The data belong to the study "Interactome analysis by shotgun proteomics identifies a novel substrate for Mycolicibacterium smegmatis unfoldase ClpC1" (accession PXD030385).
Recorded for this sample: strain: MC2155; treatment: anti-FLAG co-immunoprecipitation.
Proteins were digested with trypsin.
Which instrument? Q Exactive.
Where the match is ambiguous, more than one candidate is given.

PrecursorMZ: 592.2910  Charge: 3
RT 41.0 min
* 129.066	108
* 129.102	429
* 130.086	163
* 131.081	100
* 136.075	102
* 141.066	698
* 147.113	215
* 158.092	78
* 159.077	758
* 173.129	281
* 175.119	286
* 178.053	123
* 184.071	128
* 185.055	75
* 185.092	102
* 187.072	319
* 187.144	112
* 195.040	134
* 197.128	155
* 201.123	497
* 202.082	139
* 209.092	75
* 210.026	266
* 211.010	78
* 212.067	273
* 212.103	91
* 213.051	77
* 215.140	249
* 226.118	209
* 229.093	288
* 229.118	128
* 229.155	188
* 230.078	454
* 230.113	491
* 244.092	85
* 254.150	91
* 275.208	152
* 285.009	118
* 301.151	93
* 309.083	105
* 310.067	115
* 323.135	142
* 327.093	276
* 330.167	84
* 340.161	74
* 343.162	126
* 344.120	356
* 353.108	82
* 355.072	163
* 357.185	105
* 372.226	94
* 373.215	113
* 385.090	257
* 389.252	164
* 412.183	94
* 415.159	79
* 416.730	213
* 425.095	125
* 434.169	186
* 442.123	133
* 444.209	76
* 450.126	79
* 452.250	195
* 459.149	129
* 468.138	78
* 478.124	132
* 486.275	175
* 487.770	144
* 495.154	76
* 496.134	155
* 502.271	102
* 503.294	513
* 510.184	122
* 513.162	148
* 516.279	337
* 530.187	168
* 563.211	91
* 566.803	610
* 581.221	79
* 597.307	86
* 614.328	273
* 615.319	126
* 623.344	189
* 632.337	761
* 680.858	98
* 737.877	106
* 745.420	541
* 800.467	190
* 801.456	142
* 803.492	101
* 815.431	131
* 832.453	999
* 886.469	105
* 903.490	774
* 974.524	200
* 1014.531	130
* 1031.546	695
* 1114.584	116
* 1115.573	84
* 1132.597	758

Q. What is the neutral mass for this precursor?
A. Subtract 1.00728 from the m/z and multiply the result by 3: 1773.851 Da.

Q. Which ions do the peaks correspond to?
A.
129.066  internal GA
129.102  y(1)-H2O
130.086  y(1)-NH3
147.113  y(1)
159.077  a(2)
173.129  internal SL-CO
187.072  b(2)
187.144  internal IT-CO
197.128  internal IT-H2O
201.123  internal SL
202.082  internal DN-CO
212.103  internal TGA-H2O
215.140  internal IT
229.093  internal NN
229.118  internal DI
230.078  internal DN
230.113  internal TGA
244.092  internal EN
275.208  y(2)
301.151  internal TGAA
330.167  internal DIT
343.162  internal NDI
344.120  internal DNN
372.226  y(3)-NH3
373.215  y(6)++
389.252  y(3)
415.159  b(4)
416.730  y(7)++
444.209  internal NDIT
452.250  y(8)++
459.149  internal DNND
487.770  y(9)++
503.294  y(4)
513.162  b(5)-NH3
516.279  y(10)++
530.187  b(5)
566.803  y(11)++
614.328  y(5)-H2O
623.344  y(12)++
632.337  y(5)
680.858  y(13)++
737.877  y(14)++
745.420  y(6)
815.431  y(7)-NH3
832.453  y(7)
886.469  y(8)-NH3
903.490  y(8)
974.524  y(9)
1014.531  y(10)-NH3
1031.546  y(10)
1114.584  y(11)-H2O
1115.573  y(11)-NH3
1132.597  y(11)

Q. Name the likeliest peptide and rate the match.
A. ADNNDITGAASLENNKK [high]

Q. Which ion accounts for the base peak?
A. Assignment for m/z 832.453: y(7), i.e. the last 7 residues (SLENNKK), charge 1+.

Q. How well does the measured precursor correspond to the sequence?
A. Theory gives m/z 592.2904; the error is then +1.0 ppm.

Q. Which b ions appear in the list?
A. b2, b4 and b5.

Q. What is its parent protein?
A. Glutamate binding protein (MSMEG_2727, A0QVX3), residues 132 to 148.